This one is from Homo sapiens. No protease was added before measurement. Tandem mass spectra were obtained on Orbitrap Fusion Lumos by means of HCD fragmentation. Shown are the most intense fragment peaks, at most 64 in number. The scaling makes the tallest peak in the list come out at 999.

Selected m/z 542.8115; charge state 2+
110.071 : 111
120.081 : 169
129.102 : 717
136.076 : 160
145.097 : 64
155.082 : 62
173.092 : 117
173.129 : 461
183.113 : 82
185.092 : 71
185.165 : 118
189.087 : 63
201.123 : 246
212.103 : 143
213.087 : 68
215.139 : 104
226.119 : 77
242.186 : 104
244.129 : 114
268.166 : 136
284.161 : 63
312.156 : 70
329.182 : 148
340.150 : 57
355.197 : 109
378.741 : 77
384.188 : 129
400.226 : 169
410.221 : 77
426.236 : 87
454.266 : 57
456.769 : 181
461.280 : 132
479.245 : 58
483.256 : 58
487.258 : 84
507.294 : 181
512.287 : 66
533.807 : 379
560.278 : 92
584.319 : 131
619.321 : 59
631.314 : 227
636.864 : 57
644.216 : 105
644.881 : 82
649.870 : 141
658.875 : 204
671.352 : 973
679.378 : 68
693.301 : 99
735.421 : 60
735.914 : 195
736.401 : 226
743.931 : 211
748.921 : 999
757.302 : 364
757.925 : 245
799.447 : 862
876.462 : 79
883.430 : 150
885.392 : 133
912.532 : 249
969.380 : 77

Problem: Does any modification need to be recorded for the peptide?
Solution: Nope.

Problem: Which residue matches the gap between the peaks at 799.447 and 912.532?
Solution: Peak-to-peak difference 113.085; matches leucine or isoleucine (L/I), residue mass 113.084.

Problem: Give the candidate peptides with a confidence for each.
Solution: ATIKSVRFY, confident, 99%

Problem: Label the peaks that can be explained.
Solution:
584.319  y4
671.352  y5
799.447  y6
400.226  y6(2+)
912.532  y7
456.769  y7(2+)
507.294  y8(2+)
173.092  b2
378.741  b7(2+)
155.082  b2-H2O
268.166  b3-H2O
145.097  a2
533.807  precursor-H2O(2+)
120.081  F immonium
136.076  Y immonium

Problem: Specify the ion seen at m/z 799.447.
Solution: The peak at m/z 799.447 belongs to y6, i.e. the last 6 residues (KSVRFY), charge 1+.